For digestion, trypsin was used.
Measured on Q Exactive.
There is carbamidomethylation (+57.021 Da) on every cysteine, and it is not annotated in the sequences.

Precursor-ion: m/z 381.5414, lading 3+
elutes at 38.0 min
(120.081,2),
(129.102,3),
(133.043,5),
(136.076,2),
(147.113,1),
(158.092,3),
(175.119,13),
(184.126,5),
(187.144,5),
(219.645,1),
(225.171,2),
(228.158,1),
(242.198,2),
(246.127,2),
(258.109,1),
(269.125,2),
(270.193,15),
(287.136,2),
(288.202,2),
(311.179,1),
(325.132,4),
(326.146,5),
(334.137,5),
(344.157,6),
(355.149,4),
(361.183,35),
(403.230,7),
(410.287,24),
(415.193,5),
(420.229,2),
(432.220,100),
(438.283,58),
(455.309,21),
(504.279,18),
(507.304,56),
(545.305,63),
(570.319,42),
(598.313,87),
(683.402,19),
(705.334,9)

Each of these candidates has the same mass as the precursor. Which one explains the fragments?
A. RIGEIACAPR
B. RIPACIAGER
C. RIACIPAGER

The peptide is RIPACIAGER (B).

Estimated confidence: very high, 99%
Identified fragments: 175.119 = y1 | 361.183 = y3 | 432.220 = y4 | 545.305 = y5 | 705.334 = y6 | 270.193 = b2 | 184.126 = b3²⁺ | 438.283 = b4 | 219.645 = b4²⁺ | 598.313 = b5 | 420.229 = b8²⁺ | 158.092 = y1-NH3 | 287.136 = y2-NH3 | 344.157 = y3-NH3 | 415.193 = y4-NH3 | 242.198 = a2 | 410.287 = a4 | 570.319 = a5 | 258.109 = AGE internal | 133.043 = immonium C(cam)